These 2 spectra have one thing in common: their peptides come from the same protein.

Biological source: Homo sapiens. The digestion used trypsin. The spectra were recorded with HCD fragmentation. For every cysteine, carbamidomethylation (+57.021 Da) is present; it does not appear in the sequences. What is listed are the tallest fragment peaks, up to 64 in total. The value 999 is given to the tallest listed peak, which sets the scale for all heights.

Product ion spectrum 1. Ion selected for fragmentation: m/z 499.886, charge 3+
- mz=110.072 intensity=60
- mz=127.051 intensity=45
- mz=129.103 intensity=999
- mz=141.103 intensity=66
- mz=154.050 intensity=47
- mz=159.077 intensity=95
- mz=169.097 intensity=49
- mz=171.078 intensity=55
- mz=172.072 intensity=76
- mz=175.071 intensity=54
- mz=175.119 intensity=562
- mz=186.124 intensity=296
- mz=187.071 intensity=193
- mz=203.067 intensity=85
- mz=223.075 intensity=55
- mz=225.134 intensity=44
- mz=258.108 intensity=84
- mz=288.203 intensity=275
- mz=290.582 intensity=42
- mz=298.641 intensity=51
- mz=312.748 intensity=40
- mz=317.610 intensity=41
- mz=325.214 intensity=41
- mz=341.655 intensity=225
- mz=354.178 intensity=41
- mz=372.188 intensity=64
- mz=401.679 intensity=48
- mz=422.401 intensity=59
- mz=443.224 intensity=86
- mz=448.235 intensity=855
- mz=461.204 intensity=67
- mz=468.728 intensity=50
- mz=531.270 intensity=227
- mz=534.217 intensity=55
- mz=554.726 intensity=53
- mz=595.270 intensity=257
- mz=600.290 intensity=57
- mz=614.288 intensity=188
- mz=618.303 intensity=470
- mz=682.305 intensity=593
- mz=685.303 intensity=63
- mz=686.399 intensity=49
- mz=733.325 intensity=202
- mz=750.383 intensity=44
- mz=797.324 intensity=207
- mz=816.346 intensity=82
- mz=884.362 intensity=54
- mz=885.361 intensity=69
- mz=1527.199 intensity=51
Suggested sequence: GKGEAGNSDSM[Oxidation]CLR
Reliability: 0.99
Peak labels: int GE-CO = 159.077; b2-NH3 = 169.097; int GN = 172.072; int SD-CO = 175.071; y1 = 175.119; b2 = 186.124; int GE = 187.071; int SD = 203.067; b3-H2O = 225.134; int GEA = 258.108; y2 = 288.203; b7-H2O(2+) = 298.641; y5(2+) = 341.655; b4-H2O = 354.178; b4 = 372.188; b5 = 443.224; y3 = 448.235; y4-CH4SO = 531.270; y10-H2O(2+) = 554.726; y4 = 595.270; b7 = 614.288; y5-CH4SO = 618.303; y5 = 682.305; y6 = 797.324; b9 = 816.346; y7 = 884.362

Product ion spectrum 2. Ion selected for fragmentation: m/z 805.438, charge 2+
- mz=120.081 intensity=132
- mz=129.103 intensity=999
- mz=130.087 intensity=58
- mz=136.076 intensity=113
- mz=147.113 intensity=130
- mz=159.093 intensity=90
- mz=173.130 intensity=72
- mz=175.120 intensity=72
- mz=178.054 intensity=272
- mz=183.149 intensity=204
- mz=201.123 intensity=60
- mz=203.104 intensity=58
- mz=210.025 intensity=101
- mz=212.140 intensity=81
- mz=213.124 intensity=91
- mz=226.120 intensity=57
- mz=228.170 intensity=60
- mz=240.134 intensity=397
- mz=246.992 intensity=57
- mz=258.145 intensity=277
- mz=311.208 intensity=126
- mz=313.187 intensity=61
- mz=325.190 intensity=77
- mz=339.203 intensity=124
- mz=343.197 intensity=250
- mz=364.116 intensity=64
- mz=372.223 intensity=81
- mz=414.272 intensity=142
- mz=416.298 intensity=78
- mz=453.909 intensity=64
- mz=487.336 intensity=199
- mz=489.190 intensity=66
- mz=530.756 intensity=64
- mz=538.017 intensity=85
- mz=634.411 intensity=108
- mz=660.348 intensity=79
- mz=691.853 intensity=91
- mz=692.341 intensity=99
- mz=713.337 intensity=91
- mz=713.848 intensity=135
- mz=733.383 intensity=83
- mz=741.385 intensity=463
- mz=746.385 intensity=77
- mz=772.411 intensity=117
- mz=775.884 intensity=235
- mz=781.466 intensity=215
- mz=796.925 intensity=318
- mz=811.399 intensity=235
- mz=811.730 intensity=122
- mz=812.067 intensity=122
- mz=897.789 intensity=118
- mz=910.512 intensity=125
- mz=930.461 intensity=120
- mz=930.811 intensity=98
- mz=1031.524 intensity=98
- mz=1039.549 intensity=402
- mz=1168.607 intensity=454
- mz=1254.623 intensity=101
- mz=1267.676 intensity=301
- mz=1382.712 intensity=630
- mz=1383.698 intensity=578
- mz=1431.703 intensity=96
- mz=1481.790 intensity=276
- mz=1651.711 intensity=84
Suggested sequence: KVDVEEEFFALRK
Reliability: 0.99
Peak labels: F immonium = 120.081; y1-H2O = 129.103; y1-NH3 = 130.087; y1 = 147.113; b2 = 228.170; b3-H2O = 325.190; b3 = 343.197; y3 = 416.298; y4 = 487.336; y5 = 634.411; y11(2+) = 691.853; y12(2+) = 741.385; y6 = 781.466; parent-NH3(2+) = 796.925; b7-H2O = 811.399; y7 = 910.512; y8 = 1039.549; y9 = 1168.607; y10 = 1267.676; y11 = 1382.712; y12 = 1481.790

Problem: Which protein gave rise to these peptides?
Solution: Proliferation marker protein Ki-67 (MKI67, P46013).